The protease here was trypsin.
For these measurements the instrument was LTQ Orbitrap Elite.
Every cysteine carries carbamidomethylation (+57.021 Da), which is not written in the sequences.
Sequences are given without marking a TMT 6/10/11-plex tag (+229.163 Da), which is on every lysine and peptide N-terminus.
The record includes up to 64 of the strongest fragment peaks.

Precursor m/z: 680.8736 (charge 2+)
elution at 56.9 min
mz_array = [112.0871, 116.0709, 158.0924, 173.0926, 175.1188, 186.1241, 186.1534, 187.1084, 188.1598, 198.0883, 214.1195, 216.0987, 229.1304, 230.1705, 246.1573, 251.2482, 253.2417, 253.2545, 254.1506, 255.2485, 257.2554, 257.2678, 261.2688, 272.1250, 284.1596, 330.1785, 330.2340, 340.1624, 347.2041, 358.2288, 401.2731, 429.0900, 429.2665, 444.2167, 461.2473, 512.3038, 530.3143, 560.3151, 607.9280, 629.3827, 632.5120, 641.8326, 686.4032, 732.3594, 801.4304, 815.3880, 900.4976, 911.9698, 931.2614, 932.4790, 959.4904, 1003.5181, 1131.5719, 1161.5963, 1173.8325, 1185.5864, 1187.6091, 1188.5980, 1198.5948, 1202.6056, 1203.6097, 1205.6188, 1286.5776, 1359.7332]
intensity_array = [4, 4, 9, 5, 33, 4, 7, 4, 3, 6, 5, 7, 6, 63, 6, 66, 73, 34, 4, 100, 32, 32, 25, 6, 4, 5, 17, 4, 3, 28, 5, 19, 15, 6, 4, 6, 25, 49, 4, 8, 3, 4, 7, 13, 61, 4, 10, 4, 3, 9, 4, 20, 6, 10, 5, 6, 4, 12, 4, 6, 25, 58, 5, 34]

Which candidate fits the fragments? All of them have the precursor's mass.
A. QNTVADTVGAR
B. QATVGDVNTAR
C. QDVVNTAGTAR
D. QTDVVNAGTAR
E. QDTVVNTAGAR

Select B (QATVGDVNTAR). Matched ions (b and y): 5 for A, 15 for B, 5 for C, 5 for D and 4 for E.

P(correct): 99%
Ions assigned:
112.0871 → imm. R-NH3
158.0924 → y1-NH3+
175.1188 → y1+
229.1304 → y2-NH3+
230.1705 → tag ion
246.1573 → y2+
272.1250 → int(VGD)
330.1785 → y3-NH3+
330.2340 → a1+
347.2041 → y3+
358.2288 → b1+
401.2731 → a2+
429.2665 → b2+
444.2167 → y4-NH3+
461.2473 → y4+
512.3038 → b3-H2O+
530.3143 → b3+
560.3151 → y5+
629.3827 → b4+
686.4032 → b5+
732.3594 → y7+
801.4304 → b6+
900.4976 → b7+
932.4790 → y9+
1003.5181 → y10+